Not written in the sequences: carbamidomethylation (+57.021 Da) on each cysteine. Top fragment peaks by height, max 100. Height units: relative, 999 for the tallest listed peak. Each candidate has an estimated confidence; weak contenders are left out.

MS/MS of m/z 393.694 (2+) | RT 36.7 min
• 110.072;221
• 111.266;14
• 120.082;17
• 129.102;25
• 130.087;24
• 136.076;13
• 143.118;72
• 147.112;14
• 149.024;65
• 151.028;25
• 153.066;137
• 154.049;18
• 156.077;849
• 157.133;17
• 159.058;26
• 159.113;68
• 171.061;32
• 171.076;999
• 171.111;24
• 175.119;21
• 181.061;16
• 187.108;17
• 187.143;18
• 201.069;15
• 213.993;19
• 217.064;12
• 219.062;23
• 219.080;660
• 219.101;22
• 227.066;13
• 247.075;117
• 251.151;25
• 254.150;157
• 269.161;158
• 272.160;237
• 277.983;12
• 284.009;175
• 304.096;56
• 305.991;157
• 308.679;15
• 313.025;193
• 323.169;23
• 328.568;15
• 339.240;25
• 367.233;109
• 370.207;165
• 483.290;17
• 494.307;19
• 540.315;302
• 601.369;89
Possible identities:
- DMGITLH (confidence 0.95)
Mods: none; Formula: C33H55N9O11S; Bonds covered: 5 of 6; Observed mass: 785.373 Da; Residues whose order the peaks leave open: D1-M2
Peak identities: 156.077 [y1] | 219.080 [a2] | 540.315 [y5] | 272.160 [internal-GIT] | 110.072 [Imm-H] | 370.207 [y3] | 269.161 [y2] | 254.150 [internal-GIT-H2O] | 247.075 [b2] | 143.118 [internal-GI-CO] | 304.096 [b3] | 251.151 [y2-H2O] | 171.111 [internal-GI] | 483.290 [y4]

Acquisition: organism=Homo sapiens. Fragmentation: HCD.